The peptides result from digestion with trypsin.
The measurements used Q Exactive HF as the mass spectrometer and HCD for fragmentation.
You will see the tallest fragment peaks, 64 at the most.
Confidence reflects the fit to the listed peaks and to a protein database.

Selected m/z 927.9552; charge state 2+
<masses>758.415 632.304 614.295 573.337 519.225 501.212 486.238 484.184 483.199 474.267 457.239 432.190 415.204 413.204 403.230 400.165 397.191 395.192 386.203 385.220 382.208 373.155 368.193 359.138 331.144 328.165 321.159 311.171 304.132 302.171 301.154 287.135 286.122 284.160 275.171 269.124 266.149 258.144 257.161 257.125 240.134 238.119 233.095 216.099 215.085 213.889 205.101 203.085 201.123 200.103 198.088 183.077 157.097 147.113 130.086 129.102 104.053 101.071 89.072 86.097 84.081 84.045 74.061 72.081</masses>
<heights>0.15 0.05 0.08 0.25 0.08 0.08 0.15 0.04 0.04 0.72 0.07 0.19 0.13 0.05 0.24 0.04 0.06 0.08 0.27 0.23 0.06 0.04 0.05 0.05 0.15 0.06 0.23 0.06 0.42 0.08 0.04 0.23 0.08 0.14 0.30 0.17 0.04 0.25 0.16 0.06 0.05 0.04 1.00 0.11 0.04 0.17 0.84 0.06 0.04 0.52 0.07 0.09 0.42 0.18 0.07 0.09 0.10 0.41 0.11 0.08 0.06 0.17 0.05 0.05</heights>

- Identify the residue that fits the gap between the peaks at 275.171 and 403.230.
  A residue mass of 128.059, that of glutamine (Q), matches the observed gap of 128.059.

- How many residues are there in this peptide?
  Peptide length = 17 residues.

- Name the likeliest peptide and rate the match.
    TMAQSLTSNYGQVAQQK: 0.99

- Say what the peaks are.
  72.081 (immonium V); 74.061 (a1); 84.045 (immonium Q-NH3); 84.081 (immonium K-NH3); 86.097 (immonium L/I); 101.071 (immonium Q); 104.053 (immonium M); 129.102 (y1-H2O); 130.086 (y1-NH3); 147.113 (y1); 198.088 (int. QS-H2O); 200.103 (int. AQ); 201.123 (int. SL); 203.085 (int. MA); 205.101 (a2); 215.085 (b2-H2O); 216.099 (int. QS); 233.095 (b2); 257.125 (int. QQ); 257.161 (y2-H2O); 258.144 (y2-NH3); 269.124 (int. AQS-H2O); 275.171 (y2); 284.160 (int. SLT-H2O); 286.122 (b3-H2O); 287.135 (int. AQS); 302.171 (int. SLT); 304.132 (b3); 331.144 (int. MAQ); 385.220 (y3-H2O); 386.203 (y3-NH3); 403.230 (y3); 432.190 (b4); 457.239 (y4-NH3); 474.267 (y4); 501.212 (b5-H2O); 519.225 (b5); 573.337 (y5); 614.295 (b6-H2O); 632.304 (b6); 758.415 (y7)

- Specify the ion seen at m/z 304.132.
  m/z 304.132 is b3: the first 3 residues (TMA), charge 1+.

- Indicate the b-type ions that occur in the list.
  b2, b3, b4, b5 and b6.

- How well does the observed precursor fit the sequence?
  The calculated m/z is 927.9544, so the error is +0.9 ppm.

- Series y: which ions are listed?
  y1, y2, y3, y4, y5 and y7.